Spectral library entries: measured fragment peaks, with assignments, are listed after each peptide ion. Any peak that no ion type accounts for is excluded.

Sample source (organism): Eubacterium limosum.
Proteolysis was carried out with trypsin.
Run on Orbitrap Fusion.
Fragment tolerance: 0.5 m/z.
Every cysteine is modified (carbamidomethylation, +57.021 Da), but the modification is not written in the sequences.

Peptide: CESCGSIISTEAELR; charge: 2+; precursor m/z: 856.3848
488.3	14	y4
617.3	12	y5
718.4	18	y6
719.4	7	y6 M+1
776.3	18	b7-H2O
794.3	13	b7
805.5	100	y7
806.4	26	y7 M+1
847.2	39	prec-H2O++
889.5	21	b8-H2O
890.6	10	b8-H2O M+1
907.4	26	b8
918.5	66	y8
919.4	19	y8 M+1
976.5	7	b9-H2O
1031.6	22	y9
1032.6	7	y9 M+1
1118.7	14	y10
1175.7	21	y11
1176.6	10	y11 M+1
1335.8	12	y12
1422.7	18	y13
1423.8	13	y13 M+1
1537.7	7	b14
Certainty: near certain, 99%

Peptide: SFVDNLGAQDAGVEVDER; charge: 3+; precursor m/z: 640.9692
304.2	31	y2
373.8	16	y6++
419.3	45	y3
518.3	66	y4
519.3	18	y4 M+1
524.5	18	b10++
559.7	68	b11++ or y10++
563.2	11	b5
588.5	41	b12++
614.6	12	y12-H2O++
623.6	84	y12++
647.3	100	y5
648.3	36	y5 M+1
659.3	16	b6-NH3
676.4	34	b6
677.4	12	b6 M+1
680.0	13	y13++
702.6	71	b14++
746.4	22	y6
752.1	60	b15++
787.5	13	b8-NH3
794.6	13	y15++
803.5	68	y7
844.1	19	y16++
874.5	14	y8
1047.5	11	b10
1175.6	40	b12
1176.6	20	b12 M+1
Certainty: near certain, 99%